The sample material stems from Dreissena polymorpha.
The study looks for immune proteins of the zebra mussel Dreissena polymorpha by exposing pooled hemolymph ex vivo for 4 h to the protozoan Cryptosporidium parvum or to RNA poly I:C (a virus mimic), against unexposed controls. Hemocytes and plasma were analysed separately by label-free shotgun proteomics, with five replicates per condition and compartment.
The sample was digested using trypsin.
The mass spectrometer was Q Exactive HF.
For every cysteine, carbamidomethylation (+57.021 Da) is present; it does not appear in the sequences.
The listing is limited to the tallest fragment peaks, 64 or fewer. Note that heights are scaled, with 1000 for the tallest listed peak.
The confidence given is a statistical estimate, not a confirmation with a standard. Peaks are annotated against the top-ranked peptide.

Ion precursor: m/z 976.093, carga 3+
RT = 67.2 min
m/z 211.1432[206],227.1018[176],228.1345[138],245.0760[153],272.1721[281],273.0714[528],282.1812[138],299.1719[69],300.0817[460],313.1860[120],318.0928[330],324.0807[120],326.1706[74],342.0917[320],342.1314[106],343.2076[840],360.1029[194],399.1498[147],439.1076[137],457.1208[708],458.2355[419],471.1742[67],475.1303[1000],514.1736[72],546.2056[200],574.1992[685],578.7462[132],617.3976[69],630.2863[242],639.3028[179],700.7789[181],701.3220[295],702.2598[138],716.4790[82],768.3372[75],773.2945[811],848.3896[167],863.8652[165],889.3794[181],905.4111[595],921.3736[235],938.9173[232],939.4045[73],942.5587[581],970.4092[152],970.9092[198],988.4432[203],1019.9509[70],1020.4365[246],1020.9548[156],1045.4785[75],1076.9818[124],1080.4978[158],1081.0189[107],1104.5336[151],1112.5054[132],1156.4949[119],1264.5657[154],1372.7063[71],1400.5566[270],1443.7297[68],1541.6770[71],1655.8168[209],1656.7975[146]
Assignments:
- y2+, 272.1721
- y3+, 343.2076
- y4+, 458.2355
- y6+, 630.2863
- y7+, 701.3220
- y8+, 848.3896
- y9+, 905.4111
- y11+, 1104.5336
- y12+, 1264.5657
- y17++, 863.8652
- y18++, 921.3736
- y19++, 970.9092
- y20++, 1020.4365
- y21++, 1076.9818
- b3+, 318.0928
- y18-CH4SO++, 889.3794
- y19-CH4SO++, 938.9173
- y20-CH4SO++, 988.4432
- b3-H2O+, 300.0817
- prec-NH3+++, 970.4092
- internal DDAP, 399.1498
Best hit: DDSDFPPIVVDNGSGM[Oxidation]CKAGFAGDDAPR
Chance of being right: 75%
Measured neutral mass: 2925.257 Da